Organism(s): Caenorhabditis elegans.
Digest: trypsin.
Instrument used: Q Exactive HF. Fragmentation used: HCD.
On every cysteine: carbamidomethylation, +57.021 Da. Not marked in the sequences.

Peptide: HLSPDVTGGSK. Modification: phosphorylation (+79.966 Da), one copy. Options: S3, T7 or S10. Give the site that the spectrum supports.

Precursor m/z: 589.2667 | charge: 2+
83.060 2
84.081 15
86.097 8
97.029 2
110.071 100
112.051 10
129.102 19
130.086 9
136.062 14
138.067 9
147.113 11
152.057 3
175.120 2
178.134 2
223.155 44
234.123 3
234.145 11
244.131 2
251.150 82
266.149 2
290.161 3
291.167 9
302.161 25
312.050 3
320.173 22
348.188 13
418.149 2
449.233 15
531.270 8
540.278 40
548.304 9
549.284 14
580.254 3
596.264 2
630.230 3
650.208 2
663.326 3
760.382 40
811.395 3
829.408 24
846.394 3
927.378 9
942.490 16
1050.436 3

With the modification on S3 there is a fit to y5 at 449.233, y6 at 548.304 and y8 at 760.382; with it on T7 there is not. When tested against y4 at 348.188, y5 at 449.233 and y8 at 760.382, the placement at S3 holds and the placement at S10 does not. With the modification at S3, the peptide reads HLS[Phospho]PDVTGGSK.

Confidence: 99%
Peak assignments: 147.113 [y1] | 234.145 [y2] | 291.167 [y3] | 348.188 [y4] | 449.233 [y5] | 548.304 [y6] | 663.326 [y7] | 760.382 [y8] | 927.378 [y9] | 251.150 [b2] | 418.149 [b3] | 630.230 [b5] | 129.102 [y1-18] | 130.086 [y1-17] | 829.408 [y9-98] | 942.490 [y10-98] | 320.173 [b3-98] | 223.155 [a2] | 540.278 [precursor-98(2+)] | 84.081 [Imm-K-17] | 86.097 [Imm-L/I] | 110.071 [Imm-H]